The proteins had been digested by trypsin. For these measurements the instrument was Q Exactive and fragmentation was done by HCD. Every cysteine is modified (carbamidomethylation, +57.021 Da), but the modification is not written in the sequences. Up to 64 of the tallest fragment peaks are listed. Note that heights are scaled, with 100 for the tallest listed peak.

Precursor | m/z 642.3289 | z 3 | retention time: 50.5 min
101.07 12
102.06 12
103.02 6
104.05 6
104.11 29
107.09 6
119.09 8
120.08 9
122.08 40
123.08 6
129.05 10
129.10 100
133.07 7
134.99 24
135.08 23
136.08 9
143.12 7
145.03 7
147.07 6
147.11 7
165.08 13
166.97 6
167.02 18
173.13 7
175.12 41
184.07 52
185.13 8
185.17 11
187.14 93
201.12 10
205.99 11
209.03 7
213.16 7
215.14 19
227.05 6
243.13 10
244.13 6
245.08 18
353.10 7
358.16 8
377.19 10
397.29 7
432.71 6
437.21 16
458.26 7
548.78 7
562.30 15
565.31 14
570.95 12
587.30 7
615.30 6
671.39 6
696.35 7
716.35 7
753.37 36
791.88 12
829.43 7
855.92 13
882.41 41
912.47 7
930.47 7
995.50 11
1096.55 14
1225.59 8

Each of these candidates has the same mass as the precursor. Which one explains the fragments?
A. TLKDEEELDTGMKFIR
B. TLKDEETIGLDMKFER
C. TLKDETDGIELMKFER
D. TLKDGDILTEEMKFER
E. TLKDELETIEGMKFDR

E, that is, TLKDELETIEGMKFDR. Matched b and y ions: 8 for A, 10 for B, 7 for C, 6 for D and 19 for E.

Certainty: 0.99
Identified fragments: 175.12 y1, 437.21 y3, 565.31 y4, 696.35 y5, 753.37 y6, 377.19 y6^2, 882.41 y7, 995.50 y8, 1096.55 y9, 548.78 y9^2, 1225.59 y10, 791.88 y13^2, 855.92 y14^2, 570.95 y14^3, 912.47 y15^2, 215.14 b2, 458.26 b4, 587.30 b5, 829.43 b7, 930.47 b8, 432.71 y7-18^2, 187.14 a2, 243.13 internal EL, 244.13 internal KD, 245.08 internal DE, 358.16 internal DEL, 102.06 imm E, 104.05 imm M, 120.08 imm F